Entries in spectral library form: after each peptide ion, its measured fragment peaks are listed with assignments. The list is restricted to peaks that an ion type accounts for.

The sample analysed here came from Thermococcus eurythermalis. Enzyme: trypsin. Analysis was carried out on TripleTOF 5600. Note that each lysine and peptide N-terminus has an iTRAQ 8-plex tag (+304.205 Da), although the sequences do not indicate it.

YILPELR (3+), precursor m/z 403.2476
peak 136.08 I=116 <Imm-Y>
peak 175.12 I=296 <y1>
peak 271.18 I=131 <y2-NH3>
peak 288.20 I=174 <y2>
peak 305.21 I=146 <tag ion>
peak 340.18 I=102 <internal LPE>
peak 399.24 I=73 <y3-H2O>
peak 440.28 I=233 <a1>
peak 468.27 I=1000 <b1>
peak 497.28 I=145 <y4-NH3>
peak 514.30 I=612 <y4>
peak 581.37 I=145 <b2>
peak 627.39 I=102 <y5>
peak 740.46 I=58 <y6>
Confidence: 98%

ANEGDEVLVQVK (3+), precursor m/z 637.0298
peak 101.07 I=21 <Imm-Q>
peak 102.05 I=36 <Imm-E>
peak 173.06 I=19 <internal GD>
peak 200.14 I=35 <internal VQ-CO>
peak 211.11 I=24 <internal EV-H2O>
peak 228.13 I=75 <internal VQ>
peak 229.12 I=18 <internal EV>
peak 245.08 I=36 <internal DE>
peak 284.09 I=20 <internal EGD-H2O>
peak 302.10 I=33 <internal EGD>
peak 305.21 I=109 <tag ion>
peak 376.25 I=229 <b1>
peak 451.31 I=510 <y1>
peak 490.28 I=168 <b2>
peak 550.38 I=244 <y2>
peak 591.33 I=32 <a3>
peak 619.33 I=99 <b3>
peak 660.43 I=43 <y3-H2O>
peak 661.42 I=115 <y3-NH3>
peak 676.35 I=84 <b4>
peak 678.45 I=78 <y3>
peak 773.36 I=24 <b5-H2O>
peak 777.51 I=73 <y4>
peak 791.38 I=460 <b5>
peak 890.59 I=34 <y5>
peak 903.41 I=20 <b6-NH3>
peak 920.42 I=1000 <b6>
peak 991.50 I=54 <a7>
peak 1001.47 I=18 <b7-H2O>
peak 1019.49 I=596 <b7>
peak 1114.58 I=22 <b8-H2O>
peak 1132.58 I=146 <b8>
peak 1231.64 I=21 <b9>
Confidence: 99%

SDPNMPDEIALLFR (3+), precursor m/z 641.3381
peak 305.21 I=295 <tag ion>
peak 392.25 I=160 <b1>
peak 489.25 I=306 <b2-H2O>
peak 507.27 I=1000 <b2>
peak 604.31 I=106 <b3>
peak 619.40 I=222 <y5>
peak 718.36 I=911 <b4>
peak 732.48 I=100 <y6>
peak 843.51 I=167 <y7-H2O>
peak 849.41 I=199 <b5>
peak 861.52 I=100 <y7>
peak 976.55 I=388 <y8>
peak 1073.59 I=200 <y9>
Confidence: 99%